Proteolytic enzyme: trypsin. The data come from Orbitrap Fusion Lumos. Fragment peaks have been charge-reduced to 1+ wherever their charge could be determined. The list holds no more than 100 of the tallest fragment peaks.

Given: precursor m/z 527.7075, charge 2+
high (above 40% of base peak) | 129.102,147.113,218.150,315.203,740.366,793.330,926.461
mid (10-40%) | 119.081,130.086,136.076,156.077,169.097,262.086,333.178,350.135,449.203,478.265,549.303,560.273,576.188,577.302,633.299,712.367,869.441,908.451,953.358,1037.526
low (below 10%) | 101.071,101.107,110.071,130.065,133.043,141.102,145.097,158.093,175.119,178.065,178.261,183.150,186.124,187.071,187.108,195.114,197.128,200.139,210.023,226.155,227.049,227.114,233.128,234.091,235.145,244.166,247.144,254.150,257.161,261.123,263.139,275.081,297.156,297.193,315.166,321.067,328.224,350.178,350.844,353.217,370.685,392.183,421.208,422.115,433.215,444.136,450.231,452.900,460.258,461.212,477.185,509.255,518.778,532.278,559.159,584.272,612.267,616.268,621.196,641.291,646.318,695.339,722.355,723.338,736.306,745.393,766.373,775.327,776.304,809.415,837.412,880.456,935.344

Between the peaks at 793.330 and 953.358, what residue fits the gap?
Observed difference: 160.028. Matching residue: cysteine (C) with carbamidomethylation. Residue mass: 160.031.

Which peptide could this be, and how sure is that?
1. TC(cam)C(cam)NWDAK: confident

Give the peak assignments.
y1-H2O at 129.102; y1 at 147.113; y6 at 793.330; y2 at 218.150; y1-NH3 at 130.086; y5 at 633.299; b2 at 262.086; y3 at 333.178; internal C(cam)NWD at 576.188; y7 at 953.358; y7++ at 477.185; y3-H2O at 315.166; y6-NH3 at 776.304; imm C(cam) at 133.043; y2-H2O at 200.139; y7-H2O at 935.344; a2 at 234.091; imm K at 101.107; b3 at 422.115; y6-H2O at 775.327; y5-NH3 at 616.268

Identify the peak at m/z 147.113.
Identity of m/z 147.113: y1 - the last residue (K), charge 1+.